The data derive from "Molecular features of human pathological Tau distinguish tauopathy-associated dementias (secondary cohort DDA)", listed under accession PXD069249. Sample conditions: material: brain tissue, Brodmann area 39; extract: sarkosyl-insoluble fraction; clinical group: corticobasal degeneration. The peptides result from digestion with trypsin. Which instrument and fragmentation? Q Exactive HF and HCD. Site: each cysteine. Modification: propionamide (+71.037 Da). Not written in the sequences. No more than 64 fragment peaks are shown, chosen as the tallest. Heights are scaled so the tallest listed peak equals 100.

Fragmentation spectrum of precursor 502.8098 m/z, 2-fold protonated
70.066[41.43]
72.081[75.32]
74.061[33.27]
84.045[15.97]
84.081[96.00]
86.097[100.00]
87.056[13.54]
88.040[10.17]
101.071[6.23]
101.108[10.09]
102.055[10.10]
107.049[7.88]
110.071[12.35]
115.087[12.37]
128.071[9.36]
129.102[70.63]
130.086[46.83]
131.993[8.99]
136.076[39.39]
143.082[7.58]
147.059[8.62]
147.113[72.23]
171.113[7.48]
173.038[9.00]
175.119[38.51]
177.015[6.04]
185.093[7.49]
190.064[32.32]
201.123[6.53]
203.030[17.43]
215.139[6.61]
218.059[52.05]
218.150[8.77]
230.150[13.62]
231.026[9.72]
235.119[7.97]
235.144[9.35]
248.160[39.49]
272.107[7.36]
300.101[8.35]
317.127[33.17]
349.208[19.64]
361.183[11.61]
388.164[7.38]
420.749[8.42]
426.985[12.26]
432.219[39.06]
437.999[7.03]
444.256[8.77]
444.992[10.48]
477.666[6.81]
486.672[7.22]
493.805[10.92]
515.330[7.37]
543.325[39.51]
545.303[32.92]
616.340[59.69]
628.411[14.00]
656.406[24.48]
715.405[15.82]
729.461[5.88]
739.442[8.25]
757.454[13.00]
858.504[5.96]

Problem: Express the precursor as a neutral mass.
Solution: M = (m/z − 1.00728) × 2 = 1003.605 Da.

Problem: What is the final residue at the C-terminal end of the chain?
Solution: K (lysine).

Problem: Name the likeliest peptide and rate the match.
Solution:
1. RSSLVITTK	0.99

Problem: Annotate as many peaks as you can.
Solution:
147.113  y1
248.160  y2
349.208  y3
444.256  b4
543.325  b5
656.406  b6
757.454  b7
858.504  b8
129.102  y1-H2O
130.086  y1-NH3
230.150  y2-H2O
739.442  b7-H2O
420.749  b8-H2O++
515.330  a5
628.411  a6
729.461  a7
493.805  precursor-H2O++
72.081  V immonium
74.061  T immonium
84.081  K-NH3 immonium
86.097  L/I immonium
101.108  K immonium

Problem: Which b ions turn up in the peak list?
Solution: b4, b5, b6, b7 and b8.

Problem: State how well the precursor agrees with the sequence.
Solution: The deviation from the calculated m/z of 502.8086 is +2.4 ppm.

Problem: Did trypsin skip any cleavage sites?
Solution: Missed sites: 1, after R1.